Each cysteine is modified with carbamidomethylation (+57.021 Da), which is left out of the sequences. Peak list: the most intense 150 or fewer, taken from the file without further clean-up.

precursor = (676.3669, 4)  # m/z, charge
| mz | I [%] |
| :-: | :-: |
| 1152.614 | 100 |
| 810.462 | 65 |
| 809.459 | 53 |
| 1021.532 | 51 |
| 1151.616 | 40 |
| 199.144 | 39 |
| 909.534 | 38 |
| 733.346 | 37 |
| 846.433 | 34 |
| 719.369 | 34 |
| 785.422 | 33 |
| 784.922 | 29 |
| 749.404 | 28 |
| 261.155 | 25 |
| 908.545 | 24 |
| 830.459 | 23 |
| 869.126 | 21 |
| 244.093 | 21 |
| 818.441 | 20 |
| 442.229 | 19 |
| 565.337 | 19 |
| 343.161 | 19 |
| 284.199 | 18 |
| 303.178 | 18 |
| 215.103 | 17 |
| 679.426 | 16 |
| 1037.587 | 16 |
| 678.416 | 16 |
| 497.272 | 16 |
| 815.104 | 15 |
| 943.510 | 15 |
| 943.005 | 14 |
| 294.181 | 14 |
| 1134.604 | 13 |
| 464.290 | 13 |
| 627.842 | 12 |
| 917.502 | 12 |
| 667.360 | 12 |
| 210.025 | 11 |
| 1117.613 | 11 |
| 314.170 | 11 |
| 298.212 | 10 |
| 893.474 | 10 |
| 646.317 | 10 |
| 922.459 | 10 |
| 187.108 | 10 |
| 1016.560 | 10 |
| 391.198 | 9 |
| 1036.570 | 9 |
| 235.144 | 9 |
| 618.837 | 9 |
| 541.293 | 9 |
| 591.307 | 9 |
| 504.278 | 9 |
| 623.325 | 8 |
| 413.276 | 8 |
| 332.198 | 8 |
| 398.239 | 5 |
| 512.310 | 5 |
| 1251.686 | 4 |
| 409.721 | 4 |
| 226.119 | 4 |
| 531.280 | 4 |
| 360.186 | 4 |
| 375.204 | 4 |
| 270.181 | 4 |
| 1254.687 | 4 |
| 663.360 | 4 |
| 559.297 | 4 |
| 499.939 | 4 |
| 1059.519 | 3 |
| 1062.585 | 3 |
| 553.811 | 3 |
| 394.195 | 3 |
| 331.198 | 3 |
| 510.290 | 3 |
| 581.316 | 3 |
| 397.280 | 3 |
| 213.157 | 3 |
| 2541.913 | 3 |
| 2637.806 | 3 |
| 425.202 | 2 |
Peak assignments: 187.108 [a2], 215.103 [b2], 261.155 [y2], 284.199 [internal GLI], 298.212 [internal LIA], 360.186 [y7++], 409.721 [y8++], 499.939 [y15+++], 504.278 [y4], 591.307 [y5], 618.837 [y12-H2O++], 623.325 [b6], 627.842 [y12++], 663.360 [y13++], 719.369 [y7], 749.404 [y15++], 784.922 [y16++], 785.422 [y16++ iso1], 818.441 [y8], 893.474 [b18++], 917.502 [y9], 943.005 [b19++], 943.510 [b19++ iso1], 1016.560 [y10], 1021.532 [b10], 1117.613 [y11], 1134.604 [b11], 1254.687 [y12]
Suggested sequence: VDLGTHIDGLIATAAHTVVVGASKDNK
Certainty: 0.99
PTMs: none; Chemical formula: C117H196N34O39; Error: -0.5 ppm; Matched intensity: 33%; Cleavages seen: 15 of 26; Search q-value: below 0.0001; Protein match: Peptidase M24 domain-containing protein (CELE_W08E12.7, Q9N5B3); Location: 119-145; Residues the ladder does not order: V1-D2, L3-H6, I7-L10, T13-A14, G21-A22, K24-D25, N26-K27

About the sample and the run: The sample is from Caenorhabditis elegans. Experimental condition: material: whole worms; extract: tryptic digest of worm lysate. Digestion: trypsin. Mass spectrometer used: Q Exactive.